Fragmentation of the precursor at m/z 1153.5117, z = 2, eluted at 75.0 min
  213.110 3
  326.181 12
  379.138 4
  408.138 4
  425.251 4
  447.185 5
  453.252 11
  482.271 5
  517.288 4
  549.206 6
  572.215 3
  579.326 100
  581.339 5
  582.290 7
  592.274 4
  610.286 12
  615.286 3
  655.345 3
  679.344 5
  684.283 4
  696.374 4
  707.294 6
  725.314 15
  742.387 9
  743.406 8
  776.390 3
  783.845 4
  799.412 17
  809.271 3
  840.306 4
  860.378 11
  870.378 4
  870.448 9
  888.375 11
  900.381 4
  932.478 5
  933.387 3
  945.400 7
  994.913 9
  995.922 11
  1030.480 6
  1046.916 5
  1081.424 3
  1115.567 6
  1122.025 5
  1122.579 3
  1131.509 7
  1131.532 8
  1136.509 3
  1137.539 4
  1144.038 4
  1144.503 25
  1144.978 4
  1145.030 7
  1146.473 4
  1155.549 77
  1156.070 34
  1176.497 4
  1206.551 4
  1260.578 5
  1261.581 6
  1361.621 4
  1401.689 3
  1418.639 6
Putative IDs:
  FGIYEDYGTETC(cam)AGYPGVLGH: 99%
PTMs: carbamidomethylation on C12; Calculated mass: 2304.9997 Da; Precursor mass error: +3.9 ppm; Matched intensity: 53%; Bond coverage: 15 of 20; Measured neutral mass: 2305.009 Da; Order not fixed by the main ion series: F1-I3, Y4-E5, L19-H21
Fragment matches:
  326.181 y3
  408.138 int YED
  425.251 y4
  482.271 y5
  579.326 y6
  582.290 a5
  592.274 b5-H2O
  610.286 b5
  707.294 b6-H2O
  725.314 b6
  742.387 y7
  799.412 y8
  860.378 a7
  870.378 b7-H2O
  870.448 y9
  888.375 b7
  945.400 b8
  994.913 y18^2+
  1030.480 y10
  1131.532 y11
  1144.503 precursor-H2O^2+
  1144.978 precursor-NH3^2+
  1260.578 y12
  1261.581 y12 isotope
  1361.621 y13
  1418.639 y14

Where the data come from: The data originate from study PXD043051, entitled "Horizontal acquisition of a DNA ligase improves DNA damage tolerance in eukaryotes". The sample was sourced from Adineta vaga. Conditions of this sample: material: whole animal soluble protein extract. Digested with trypsin. The measurements were made on timsTOF Pro.